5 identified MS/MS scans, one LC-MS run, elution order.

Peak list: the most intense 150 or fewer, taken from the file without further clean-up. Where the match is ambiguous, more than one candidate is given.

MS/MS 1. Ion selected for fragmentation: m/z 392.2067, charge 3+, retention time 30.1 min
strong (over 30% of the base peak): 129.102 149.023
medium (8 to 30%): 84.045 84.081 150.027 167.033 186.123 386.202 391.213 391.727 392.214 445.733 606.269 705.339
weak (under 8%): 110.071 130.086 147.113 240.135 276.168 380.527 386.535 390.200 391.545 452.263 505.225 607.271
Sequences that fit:
#1 QGVGKVTDNEK	very high, 99%
Calculated monoisotopic mass: 1173.5990 Da
Precursor neutral mass: 1173.598 Da
Residues the ladder does not order: Q1-V3, G4-K5, N9-E10
Peaks accounted for:
129.102 y1-18
84.081 imm K-17
606.269 y5
386.202 parent-18^3+
445.733 y8^2+
84.045 imm E-18
705.339 y6
386.535 parent-18^3+ 13C
505.225 y4
147.113 y1
276.168 b6-18^2+
130.086 y1-17
452.263 b5-18
390.200 y3
607.271 y5 13C

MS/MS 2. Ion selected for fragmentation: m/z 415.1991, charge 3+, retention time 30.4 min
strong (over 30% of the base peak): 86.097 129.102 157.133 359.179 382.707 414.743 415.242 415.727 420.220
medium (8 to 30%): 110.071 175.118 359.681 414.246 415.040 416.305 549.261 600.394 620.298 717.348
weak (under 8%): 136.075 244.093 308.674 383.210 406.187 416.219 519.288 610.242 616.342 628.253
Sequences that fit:
#1 MHSGQSPVASSR	high, 90%
Calculated monoisotopic mass: 1242.5775 Da
Precursor neutral mass: 1242.575 Da
Residues the ladder does not order: M1-S6, A9-S11
Peaks accounted for:
420.220 y4
175.118 y1
110.071 imm H
519.288 y5
610.242 b6-18
628.253 b6
308.674 y6^2+
616.342 y6

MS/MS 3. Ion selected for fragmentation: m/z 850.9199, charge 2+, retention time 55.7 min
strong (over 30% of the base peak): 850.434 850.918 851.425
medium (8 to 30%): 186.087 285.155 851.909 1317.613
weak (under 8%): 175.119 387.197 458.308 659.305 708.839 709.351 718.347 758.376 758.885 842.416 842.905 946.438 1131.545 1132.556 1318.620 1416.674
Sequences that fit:
#1 GQVVGEGKGGNPYAPDR	very high, 99%
Calculated monoisotopic mass: 1699.8278 Da
Precursor neutral mass: 1699.825 Da
Residues the ladder does not order: G1-Q2, G5-E6, G7-K8, G9-N11, P12-A14, P15-D16
Peaks accounted for:
851.425 parent^2+ 13C
850.918 parent^2+
186.087 b2
285.155 b3
1317.613 y13
175.119 y1
946.438 y9
387.197 y3
1131.545 y11
708.839 y14^2+
718.347 y6
1318.620 y13 13C
842.416 parent-17^2+
1416.674 y14
758.376 y15^2+
659.305 y13^2+
1132.556 y11 13C

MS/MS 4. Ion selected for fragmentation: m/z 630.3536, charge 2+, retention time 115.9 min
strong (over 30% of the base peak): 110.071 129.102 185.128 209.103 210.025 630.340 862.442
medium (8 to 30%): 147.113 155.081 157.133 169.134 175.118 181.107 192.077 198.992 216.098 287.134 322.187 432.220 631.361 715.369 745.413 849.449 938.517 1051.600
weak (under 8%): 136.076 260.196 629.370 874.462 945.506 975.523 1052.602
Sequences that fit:
#1 AHLTDSYVLLK	high, 90%
Calculated monoisotopic mass: 1258.6921 Da
Precursor neutral mass: 1258.693 Da
Residues the ladder does not order: A1-H2, T4-L9
Peaks accounted for:
209.103 b2
129.102 y1-18
110.071 imm H
1051.600 y9
322.187 b3
147.113 y1
938.517 y8
181.107 a2
1052.602 y9 13C
136.076 imm Y
260.196 y2

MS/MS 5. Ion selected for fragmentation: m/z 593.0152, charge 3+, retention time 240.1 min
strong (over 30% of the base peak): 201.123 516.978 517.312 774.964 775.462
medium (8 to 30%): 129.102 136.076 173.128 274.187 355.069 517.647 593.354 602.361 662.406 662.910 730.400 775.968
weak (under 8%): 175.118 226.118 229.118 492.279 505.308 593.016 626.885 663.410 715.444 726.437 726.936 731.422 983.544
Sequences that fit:
#1 DLPQALKEVLERIPR	high, 90%
Calculated monoisotopic mass: 1776.0258 Da
Precursor neutral mass: 1776.024 Da
Residues the ladder does not order: D1-L2, L6-P14
Peaks accounted for:
516.978 y13^3+
517.312 y13^3+ 13C
774.964 y13^2+
201.123 a2
775.462 y13^2+ 13C
517.647 y13^3+ 13C2
662.406 y11^2+
662.910 y11^2+ 13C
775.968 y13^2+ 13C2
726.437 y12^2+
726.936 y12^2+ 13C
229.118 b2
175.118 y1
626.885 y10^2+
663.410 y11^2+ 13C2
593.016 parent^3+

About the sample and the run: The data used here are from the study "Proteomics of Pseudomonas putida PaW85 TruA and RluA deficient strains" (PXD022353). Biological source: Pseudomonas putida KT2440. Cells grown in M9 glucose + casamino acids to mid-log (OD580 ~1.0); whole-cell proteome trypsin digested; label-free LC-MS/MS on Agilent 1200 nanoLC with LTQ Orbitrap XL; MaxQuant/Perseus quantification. Experimental condition: strain: PaW85 (KT2440 isogenic); material: whole cells; genotype: wild type; medium: M9 glucose + casamino acids; time: mid-log phase. The digest was prepared with trypsin. Instrument used: LTQ Orbitrap XL.